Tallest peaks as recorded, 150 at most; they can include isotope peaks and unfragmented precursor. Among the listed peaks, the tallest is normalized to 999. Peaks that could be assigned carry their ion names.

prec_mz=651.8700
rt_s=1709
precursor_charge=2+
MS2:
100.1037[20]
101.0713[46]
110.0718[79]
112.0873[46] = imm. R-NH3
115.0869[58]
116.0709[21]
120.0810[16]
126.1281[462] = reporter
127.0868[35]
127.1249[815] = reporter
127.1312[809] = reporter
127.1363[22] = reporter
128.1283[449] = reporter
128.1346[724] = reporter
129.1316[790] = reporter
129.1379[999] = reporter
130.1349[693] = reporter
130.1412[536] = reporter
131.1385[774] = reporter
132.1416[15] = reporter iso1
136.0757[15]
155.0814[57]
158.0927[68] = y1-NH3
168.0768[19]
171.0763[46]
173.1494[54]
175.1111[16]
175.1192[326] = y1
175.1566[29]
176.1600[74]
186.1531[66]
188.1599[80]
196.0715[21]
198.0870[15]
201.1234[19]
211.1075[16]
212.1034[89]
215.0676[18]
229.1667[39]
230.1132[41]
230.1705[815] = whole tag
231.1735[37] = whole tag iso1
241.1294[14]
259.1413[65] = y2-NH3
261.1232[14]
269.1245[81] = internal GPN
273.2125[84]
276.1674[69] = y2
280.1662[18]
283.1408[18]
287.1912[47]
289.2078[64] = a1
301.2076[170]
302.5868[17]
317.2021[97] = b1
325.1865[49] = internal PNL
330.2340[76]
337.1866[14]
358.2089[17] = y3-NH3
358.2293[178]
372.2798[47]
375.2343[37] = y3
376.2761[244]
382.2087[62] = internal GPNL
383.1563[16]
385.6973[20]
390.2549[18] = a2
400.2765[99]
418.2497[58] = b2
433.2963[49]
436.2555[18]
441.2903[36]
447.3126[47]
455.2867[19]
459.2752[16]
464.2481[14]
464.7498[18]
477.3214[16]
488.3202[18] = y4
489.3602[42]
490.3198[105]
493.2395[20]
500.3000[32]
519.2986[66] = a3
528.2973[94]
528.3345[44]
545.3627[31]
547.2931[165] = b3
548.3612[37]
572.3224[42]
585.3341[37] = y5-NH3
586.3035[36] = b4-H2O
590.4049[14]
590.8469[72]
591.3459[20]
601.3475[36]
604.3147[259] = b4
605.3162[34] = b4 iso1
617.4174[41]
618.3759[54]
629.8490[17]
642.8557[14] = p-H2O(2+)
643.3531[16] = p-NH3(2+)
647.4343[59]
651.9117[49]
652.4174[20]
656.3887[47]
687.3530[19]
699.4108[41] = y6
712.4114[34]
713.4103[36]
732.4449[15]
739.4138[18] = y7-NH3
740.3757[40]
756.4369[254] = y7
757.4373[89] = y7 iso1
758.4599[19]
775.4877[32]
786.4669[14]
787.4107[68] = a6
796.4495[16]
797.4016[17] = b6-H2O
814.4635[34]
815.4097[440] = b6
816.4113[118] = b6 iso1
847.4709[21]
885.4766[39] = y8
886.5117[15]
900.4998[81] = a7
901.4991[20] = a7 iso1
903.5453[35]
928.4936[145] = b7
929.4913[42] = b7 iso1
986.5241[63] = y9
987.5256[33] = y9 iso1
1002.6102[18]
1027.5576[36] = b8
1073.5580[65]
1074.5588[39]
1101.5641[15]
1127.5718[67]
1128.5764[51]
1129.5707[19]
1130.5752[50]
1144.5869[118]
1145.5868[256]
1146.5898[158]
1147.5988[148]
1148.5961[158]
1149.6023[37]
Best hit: [+229.1629]-STEGPNLVTR [0.99]
Elemental formula: C52[13C]4H96N15[15N]O19 | Matched intensity: 70% | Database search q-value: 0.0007 | From protein: Albumin (Alb, P07724) | Residues: 593-602 | Precursor neutral mass: 1301.725 Da | Specificity: one end was not made by the enzyme | Order taken from the database: P5-N6

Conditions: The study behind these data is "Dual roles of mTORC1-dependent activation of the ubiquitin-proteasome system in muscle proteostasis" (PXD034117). Species: Mus musculus. Recorded for this sample: material: skeletal muscle. Protease used: trypsin. Analysis was carried out on Q Exactive HF.